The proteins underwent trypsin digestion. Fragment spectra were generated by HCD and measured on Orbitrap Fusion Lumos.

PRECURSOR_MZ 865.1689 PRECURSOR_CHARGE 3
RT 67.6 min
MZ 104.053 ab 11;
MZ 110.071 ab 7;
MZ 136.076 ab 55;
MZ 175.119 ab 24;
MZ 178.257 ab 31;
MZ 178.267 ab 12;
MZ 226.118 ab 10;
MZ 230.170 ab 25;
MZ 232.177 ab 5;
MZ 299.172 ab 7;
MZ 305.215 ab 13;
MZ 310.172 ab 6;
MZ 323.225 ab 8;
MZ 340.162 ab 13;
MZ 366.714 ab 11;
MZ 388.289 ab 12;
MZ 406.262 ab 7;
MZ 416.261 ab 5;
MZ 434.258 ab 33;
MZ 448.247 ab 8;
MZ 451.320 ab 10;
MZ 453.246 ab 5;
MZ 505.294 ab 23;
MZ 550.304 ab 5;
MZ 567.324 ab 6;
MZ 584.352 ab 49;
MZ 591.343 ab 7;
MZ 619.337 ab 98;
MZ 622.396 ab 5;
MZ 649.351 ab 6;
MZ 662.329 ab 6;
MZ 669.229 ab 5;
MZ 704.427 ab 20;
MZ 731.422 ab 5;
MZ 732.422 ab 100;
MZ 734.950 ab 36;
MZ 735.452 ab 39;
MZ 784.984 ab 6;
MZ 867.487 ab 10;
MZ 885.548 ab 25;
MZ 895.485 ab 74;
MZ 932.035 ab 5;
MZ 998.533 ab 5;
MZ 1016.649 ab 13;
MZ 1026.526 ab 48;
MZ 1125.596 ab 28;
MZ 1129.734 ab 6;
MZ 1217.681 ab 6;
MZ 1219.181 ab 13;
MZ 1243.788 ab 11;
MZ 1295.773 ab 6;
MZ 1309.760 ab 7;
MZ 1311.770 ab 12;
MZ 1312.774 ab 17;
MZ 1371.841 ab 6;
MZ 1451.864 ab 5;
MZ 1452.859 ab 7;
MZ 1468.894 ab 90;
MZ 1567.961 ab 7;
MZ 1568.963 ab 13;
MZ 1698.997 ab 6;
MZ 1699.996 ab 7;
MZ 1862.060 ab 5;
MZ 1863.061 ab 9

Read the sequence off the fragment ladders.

The uncharged mass of the precursor at m/z 865.1689 (3+) is 2592.485 Da.

y series read C-terminus first; origin at water plus a proton (19.018):
y1 175.119: +156.101 = R
y3 416.261: +241.142 = perhaps L/I + Q (order unknown)
y5 584.352: +168.091 = perhaps A + P (order unknown)
y6 1016.649: +432.297 = K(+304.21)
y7 1129.734: +113.085 = L/I
y8 1243.788: +114.054 = N
y9 1371.841: +128.053 = Q
y10 1468.894: +97.053 = P
y11 1567.961: +99.067 = V
y12 1698.997: +131.036 = M
y13 1862.060: +163.063 = Y
What is left from the last y ion to MH+: 731.43 = a gap that this step does not resolve

Start at 1.007 (a proton) and follow the b series from the N-terminus:
b1 434.258: +433.251 = E with the terminal +304.21
b2 505.294: +71.036 = A
b3 619.337: +114.043 = N
b4 732.422: +113.085 = L/I
b5 895.485: +163.063 = Y
b6 1026.526: +131.041 = M
b7 1125.596: +99.070 = V

These steps get as far as (+304.21)-EANLYMVPQNLK(+304.21)[168.091][241.142]R, leaving the gaps open. Read L as L or I.

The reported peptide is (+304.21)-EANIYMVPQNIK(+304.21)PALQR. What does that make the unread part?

The gap of 168.091 is PA, calculated 168.090.
The gap of 241.142 is LQ, calculated 241.143.
The peptide's calculated mass is 2592.471 Da.

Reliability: 0.99
Peak labels: y1+ 175.119; y3+ 416.261; y5+ 584.352; y6+ 1016.649; y7+ 1129.734; y8+ 1243.788; y8++ 622.396; y9+ 1371.841; y10+ 1468.894; y10++ 734.950; y11+ 1567.961; y12+ 1698.997; y13+ 1862.060; b1+ 434.258; b2+ 505.294; b3+ 619.337; b4+ 732.422; b5+ 895.485; b6+ 1026.526; b7+ 1125.596; y5-NH3+ 567.324; y10-NH3+ 1451.864; a1+ 406.262; a3+ 591.343; a4+ 704.427; a5+ 867.487; a6+ 998.533; internal-PQ 226.118; internal-ANI 299.172; internal-PQN 340.162; internal-PQNI 453.246; internal-PQNIK(+304.21) 885.548; immonium M 104.053; immonium Y 136.076; tag ion 305.215; y10++ iso1 735.452; y10-NH3+ iso1 1452.859; y11+ iso1 1568.963; y12+ iso1 1699.996; y13+ iso1 1863.061